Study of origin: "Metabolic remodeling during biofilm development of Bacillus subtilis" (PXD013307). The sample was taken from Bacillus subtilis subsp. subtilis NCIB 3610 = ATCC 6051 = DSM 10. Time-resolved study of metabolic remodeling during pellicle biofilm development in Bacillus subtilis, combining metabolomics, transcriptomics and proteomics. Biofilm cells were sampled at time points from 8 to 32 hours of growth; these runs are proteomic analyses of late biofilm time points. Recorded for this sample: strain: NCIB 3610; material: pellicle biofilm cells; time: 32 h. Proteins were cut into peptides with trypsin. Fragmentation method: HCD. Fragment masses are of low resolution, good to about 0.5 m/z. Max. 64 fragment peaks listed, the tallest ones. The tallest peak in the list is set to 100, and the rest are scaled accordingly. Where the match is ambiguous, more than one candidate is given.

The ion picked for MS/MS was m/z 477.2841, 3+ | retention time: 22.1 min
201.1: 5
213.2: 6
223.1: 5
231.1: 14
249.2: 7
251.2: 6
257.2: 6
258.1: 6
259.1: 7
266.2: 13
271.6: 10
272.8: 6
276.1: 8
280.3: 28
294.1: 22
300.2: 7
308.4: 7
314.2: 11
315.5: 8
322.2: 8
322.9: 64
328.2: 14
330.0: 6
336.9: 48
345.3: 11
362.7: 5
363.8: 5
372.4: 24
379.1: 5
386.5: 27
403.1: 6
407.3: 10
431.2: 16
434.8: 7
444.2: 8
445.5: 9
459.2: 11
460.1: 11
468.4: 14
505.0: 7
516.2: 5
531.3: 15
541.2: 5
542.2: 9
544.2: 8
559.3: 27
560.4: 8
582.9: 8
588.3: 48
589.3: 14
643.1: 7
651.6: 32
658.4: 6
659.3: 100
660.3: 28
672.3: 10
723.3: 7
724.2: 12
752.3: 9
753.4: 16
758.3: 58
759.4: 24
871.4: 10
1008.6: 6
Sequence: KHGVHIVAGSVAVR [99%]
Modified residues: none
Formula: C63H108N22O16
Precursor mass error: -0.6 ppm
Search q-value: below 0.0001
Source protein: 2-oxoglutaramate amidase (mtnU, O31664)
Protein positions: 74-87
Protein's organism: Bacillus subtilis
Stretches of unproven order: G3-V4, A12-R14
Peak annotations: 249.2 = b(2)-NH3 | 266.2 = y(5)^2+ or b(2) | 280.3 = b(5)^2+ | 336.9 = b(6)^2+ or y(10)^3+ | 345.3 = y(3) | 386.5 = b(7)^2+ or b(12)^3+ | 444.2 = y(4) | 505.0 = y(10)^2+ | 531.3 = y(5) | 541.2 = b(5)-H2O | 542.2 = b(5)-NH3 | 559.3 = b(5) | 560.4 = b(5) iso1 | 582.9 = y(12)^2+ | 588.3 = y(6) | 589.3 = y(6) iso1 | 651.6 = y(13)^2+ | 659.3 = y(7) | 660.3 = y(7) iso1 | 672.3 = b(6) | 753.4 = b(7)-H2O | 758.3 = y(8) | 759.4 = y(8) iso1 | 871.4 = y(9) | 1008.6 = y(10)